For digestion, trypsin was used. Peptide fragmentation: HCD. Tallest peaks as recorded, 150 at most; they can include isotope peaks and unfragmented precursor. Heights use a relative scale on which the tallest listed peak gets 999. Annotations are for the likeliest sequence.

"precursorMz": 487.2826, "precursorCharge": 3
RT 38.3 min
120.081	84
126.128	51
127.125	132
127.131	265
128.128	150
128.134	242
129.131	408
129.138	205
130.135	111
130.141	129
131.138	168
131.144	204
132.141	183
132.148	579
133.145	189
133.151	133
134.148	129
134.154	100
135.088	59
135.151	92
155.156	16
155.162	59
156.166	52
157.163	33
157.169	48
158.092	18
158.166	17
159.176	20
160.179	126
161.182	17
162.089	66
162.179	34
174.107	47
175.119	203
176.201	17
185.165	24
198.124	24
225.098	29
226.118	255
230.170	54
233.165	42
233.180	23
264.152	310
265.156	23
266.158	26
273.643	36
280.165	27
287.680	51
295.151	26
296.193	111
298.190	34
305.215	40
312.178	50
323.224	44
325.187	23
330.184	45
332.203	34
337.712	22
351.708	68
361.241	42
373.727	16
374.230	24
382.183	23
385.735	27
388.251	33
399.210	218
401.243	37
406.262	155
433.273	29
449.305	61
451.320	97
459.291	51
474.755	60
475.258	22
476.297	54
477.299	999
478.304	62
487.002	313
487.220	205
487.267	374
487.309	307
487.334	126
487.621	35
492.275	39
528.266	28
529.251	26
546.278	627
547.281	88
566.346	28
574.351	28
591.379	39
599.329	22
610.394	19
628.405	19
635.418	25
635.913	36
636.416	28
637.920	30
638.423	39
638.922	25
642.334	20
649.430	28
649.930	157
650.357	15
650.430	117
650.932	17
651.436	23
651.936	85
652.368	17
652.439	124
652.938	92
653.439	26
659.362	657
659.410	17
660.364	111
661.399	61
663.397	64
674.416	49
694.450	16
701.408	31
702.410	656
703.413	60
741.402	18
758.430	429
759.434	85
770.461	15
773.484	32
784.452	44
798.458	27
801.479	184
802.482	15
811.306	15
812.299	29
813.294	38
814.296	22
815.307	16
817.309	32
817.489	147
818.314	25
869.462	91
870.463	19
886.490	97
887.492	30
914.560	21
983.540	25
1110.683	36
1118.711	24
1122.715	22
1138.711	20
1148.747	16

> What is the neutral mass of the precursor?
In daltons, 1458.826, from (m/z − 1.00728) × 3.

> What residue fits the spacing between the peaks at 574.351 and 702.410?
A gap of 128.059 fits glutamine (Q), residue mass 128.059.

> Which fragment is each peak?
imm F 120.08
reporter ion 126.13
reporter ion 127.13
reporter ion 127.13
reporter ion 128.13
reporter ion 128.13
reporter ion 129.13
reporter ion 129.14
reporter ion 130.14
reporter ion 130.14
reporter ion 131.14
reporter ion 131.14
reporter ion 132.14
reporter ion 132.15
reporter ion 133.15
reporter ion 133.15
reporter ion 134.15
reporter ion 134.15
reporter ion 135.15
y1-NH3 158.09
y1 175.12
internal-PQ-CO 198.12
internal-SH 225.10
internal-PQ 226.12
y4^2 273.64
y2-NH3 295.15
intact tag 305.22
y2 312.18
internal-PQV 325.19
y5^2 330.18
y3-NH3 382.18
y3 399.21
b1 406.26
a2 449.31
b2-H2O 459.29
b2 477.30
b2 13C 478.30
y8^2 492.28
y4-H2O 528.27
y4-NH3 529.25
y4 546.28
y4 13C 547.28
b3 574.35
y5-NH3 642.33
y5 659.36
y5 13C 660.36
a4 674.42
b4 702.41
b4 13C 703.41
y6-NH3 741.40
y6 758.43
y6 13C 759.43
a5 773.48
b5-NH3 784.45
b5 801.48
b5 13C 802.48
y7-NH3 869.46
y7-NH3 13C 870.46
y7 886.49
y7 13C 887.49
b6 914.56
y8 983.54

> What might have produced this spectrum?
[TMTpro]-TAPQVLFSHR, probability 0.99